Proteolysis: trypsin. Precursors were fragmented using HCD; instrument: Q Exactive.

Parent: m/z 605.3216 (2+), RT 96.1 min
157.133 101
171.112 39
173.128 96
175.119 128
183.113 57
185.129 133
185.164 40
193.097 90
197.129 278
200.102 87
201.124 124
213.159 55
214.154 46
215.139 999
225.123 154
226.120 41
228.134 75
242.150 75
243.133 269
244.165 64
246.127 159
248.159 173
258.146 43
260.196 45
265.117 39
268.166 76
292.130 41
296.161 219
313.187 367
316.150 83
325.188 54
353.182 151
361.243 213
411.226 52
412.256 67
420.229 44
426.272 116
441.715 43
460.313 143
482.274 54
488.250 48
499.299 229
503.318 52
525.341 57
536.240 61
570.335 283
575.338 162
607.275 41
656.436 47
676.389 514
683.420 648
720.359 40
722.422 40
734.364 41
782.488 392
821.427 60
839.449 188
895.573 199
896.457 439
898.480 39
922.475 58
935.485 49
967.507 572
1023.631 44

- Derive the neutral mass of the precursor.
  1208.629 Da; that is (m/z − 1.00728) times 2.

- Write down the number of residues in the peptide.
  11 residues long.

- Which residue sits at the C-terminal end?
  Lysine, K.

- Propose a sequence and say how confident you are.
  ELAGYTDVLTK [secure, 99%]

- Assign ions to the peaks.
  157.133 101 internal LA-CO
171.112 39 unassigned
173.128 96 unassigned
175.119 128 unassigned
183.113 57 unassigned
185.129 133 internal LA
185.164 40 internal VL-CO
193.097 90 unassigned
197.129 278 unassigned
200.102 87 unassigned
201.124 124 unassigned
213.159 55 internal VL
214.154 46 unassigned
215.139 999 a2
225.123 154 b2-H2O
226.120 41 unassigned
228.134 75 unassigned
242.150 75 internal LAG
243.133 269 b2
244.165 64 unassigned
246.127 159 unassigned
248.159 173 y2
258.146 43 unassigned
260.196 45 unassigned
265.117 39 internal YT
268.166 76 unassigned
292.130 41 internal AGY
296.161 219 b3-H2O
313.187 367 unassigned
316.150 83 internal TDV
325.188 54 unassigned
353.182 151 b4-H2O
361.243 213 y3
411.226 52 y7-H2O++
412.256 67 unassigned
420.229 44 y7++
426.272 116 unassigned
441.715 43 unassigned
460.313 143 y4
482.274 54 unassigned
488.250 48 unassigned
499.299 229 unassigned
503.318 52 unassigned
525.341 57 unassigned
536.240 61 unassigned
570.335 283 unassigned
575.338 162 y5
607.275 41 unassigned
656.436 47 unassigned
676.389 514 y6
683.420 648 unassigned
720.359 40 unassigned
722.422 40 unassigned
734.364 41 unassigned
782.488 392 unassigned
821.427 60 unassigned
839.449 188 y7
895.573 199 unassigned
896.457 439 unassigned
898.480 39 unassigned
922.475 58 unassigned
935.485 49 unassigned
967.507 572 y9
1023.631 44 unassigned